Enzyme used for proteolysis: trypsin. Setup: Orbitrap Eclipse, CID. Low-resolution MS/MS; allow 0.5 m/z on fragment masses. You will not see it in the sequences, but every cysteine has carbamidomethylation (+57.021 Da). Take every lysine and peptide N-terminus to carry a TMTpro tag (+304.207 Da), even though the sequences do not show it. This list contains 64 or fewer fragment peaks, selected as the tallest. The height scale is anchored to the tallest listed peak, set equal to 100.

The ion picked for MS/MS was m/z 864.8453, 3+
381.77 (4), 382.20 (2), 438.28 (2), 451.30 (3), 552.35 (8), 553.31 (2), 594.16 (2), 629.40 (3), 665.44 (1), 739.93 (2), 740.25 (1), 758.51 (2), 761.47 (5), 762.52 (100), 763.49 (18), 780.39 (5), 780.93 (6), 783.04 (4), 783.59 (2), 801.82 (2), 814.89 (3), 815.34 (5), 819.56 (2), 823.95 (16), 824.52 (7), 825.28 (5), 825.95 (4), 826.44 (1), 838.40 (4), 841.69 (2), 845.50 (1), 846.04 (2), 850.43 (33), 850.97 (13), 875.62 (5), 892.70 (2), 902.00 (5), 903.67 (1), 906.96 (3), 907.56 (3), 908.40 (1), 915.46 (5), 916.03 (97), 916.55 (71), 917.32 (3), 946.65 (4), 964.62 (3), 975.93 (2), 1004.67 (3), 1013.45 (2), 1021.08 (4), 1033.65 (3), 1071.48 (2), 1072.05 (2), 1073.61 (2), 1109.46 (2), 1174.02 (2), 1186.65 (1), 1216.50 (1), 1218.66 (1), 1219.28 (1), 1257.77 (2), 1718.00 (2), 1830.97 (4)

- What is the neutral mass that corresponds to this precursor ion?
  A neutral mass of 2591.514 Da follows from (m/z − 1.00728) × 3.

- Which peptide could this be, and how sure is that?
  LVRDDAVLASNTSAIPITK 99%

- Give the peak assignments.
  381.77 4 y4^2
382.20 2 unknown
438.28 2 unknown
451.30 3 y1
552.35 8 y2
553.31 2 y2 isotope
594.16 2 unknown
629.40 3 b9^2
665.44 1 unknown
739.93 2 unknown
740.25 1 unknown
758.51 2 unknown
761.47 5 unknown
762.52 100 y4
763.49 18 y4 isotope
780.39 5 unknown
780.93 6 b12^2
783.04 4 unknown
783.59 2 unknown
801.82 2 unknown
814.89 3 b13-H2O^2
815.34 5 unknown
819.56 2 unknown
823.95 16 b13^2
824.52 7 unknown
825.28 5 unknown
825.95 4 unknown
826.44 1 unknown
838.40 4 unknown
841.69 2 unknown
845.50 1 unknown
846.04 2 unknown
850.43 33 b14-H2O^2
850.97 13 unknown
875.62 5 y5
892.70 2 unknown
902.00 5 unknown
903.67 1 unknown
906.96 3 b15-H2O^2
907.56 3 unknown
908.40 1 unknown
915.46 5 unknown
916.03 97 b15^2
916.55 71 unknown
917.32 3 unknown
946.65 4 y6
964.62 3 b16^2
975.93 2 unknown
1004.67 3 unknown
1013.45 2 unknown
1021.08 4 b17^2
1033.65 3 y7
1071.48 2 unknown
1072.05 2 unknown
1073.61 2 b7
1109.46 2 unknown
1174.02 2 unknown
1186.65 1 unknown
1216.50 1 unknown
1218.66 1 unknown
1219.28 1 unknown
1257.77 2 b9
1718.00 2 b14
1830.97 4 b15

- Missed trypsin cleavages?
  It contains 1, located after R3.

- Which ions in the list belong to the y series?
  y1, y2, y4, y5, y6 and y7.